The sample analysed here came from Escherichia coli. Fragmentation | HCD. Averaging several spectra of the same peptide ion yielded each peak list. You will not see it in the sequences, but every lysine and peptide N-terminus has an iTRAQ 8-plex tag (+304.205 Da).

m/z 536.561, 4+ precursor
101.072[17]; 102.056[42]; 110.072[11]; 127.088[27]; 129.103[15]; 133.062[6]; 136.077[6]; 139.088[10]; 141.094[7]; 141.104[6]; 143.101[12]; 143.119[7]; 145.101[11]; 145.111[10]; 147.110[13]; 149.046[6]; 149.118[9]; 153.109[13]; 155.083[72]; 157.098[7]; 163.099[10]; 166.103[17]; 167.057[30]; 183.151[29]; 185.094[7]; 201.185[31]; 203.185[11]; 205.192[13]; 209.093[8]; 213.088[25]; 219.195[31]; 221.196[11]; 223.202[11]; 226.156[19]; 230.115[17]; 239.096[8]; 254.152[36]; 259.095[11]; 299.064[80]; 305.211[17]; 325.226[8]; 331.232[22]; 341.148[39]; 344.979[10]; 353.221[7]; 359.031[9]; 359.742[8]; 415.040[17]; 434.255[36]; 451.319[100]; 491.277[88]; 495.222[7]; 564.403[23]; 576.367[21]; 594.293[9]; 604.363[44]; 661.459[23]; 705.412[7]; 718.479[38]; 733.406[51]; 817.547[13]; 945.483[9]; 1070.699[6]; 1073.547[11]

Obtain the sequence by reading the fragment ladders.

For the precursor at m/z 536.561 in charge state 4+, the neutral mass is 2142.215 Da.

In the y series, reading runs from the C-terminus and begins at water plus a proton (19.018):
y1 451.319: +432.301 = K(+304.21)
y2 564.403: +113.084 = L/I
y3 661.459: +97.056 = P
y4 718.479: +57.020 = G
y5 817.547: +99.068 = V
y 1070.699: +253.152 = perhaps P + R (order unknown)
MH+ - last y ion: 1072.52 = residues not identified by this step

Start at 1.007 (a proton) and follow the b series from the N-terminus:
b1 434.255: +433.248 = E with the terminal +304.21
b2 491.277: +57.022 = G
b3 604.363: +113.086 = L/I
b4 733.406: +129.043 = E
b6 945.483: +212.077 = perhaps D + P (order unknown)
b7 1073.547: +128.064 = Q

These steps get as far as EGLE[212.077]Q[253.152]VGPLK, leaving the gaps open. Each L may be isoleucine.

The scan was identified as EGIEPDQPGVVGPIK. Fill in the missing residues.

- PD: calculated 212.080, observed 212.077
- PGV: calculated 253.143, observed 253.152
The peptide's calculated mass is 2142.215 Da.

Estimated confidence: 99%
Interpreted peaks: 451.319 -> y1, 564.403 -> y2, 661.459 -> y3, 331.232 -> y3^2, 718.479 -> y4, 359.742 -> y4^2, 817.547 -> y5, 1070.699 -> y8, 434.255 -> b1, 491.277 -> b2, 604.363 -> b3, 733.406 -> b4, 945.483 -> b6, 1073.547 -> b7, 576.367 -> a3, 705.412 -> a4, 254.152 -> int(PGV), 341.148 -> int(PDQ), 353.221 -> int(PGVV), 495.222 -> int(PDQPG), 594.293 -> int(PDQPGV), 101.072 -> immonium Q, 102.056 -> immonium E, 305.211 -> intact tag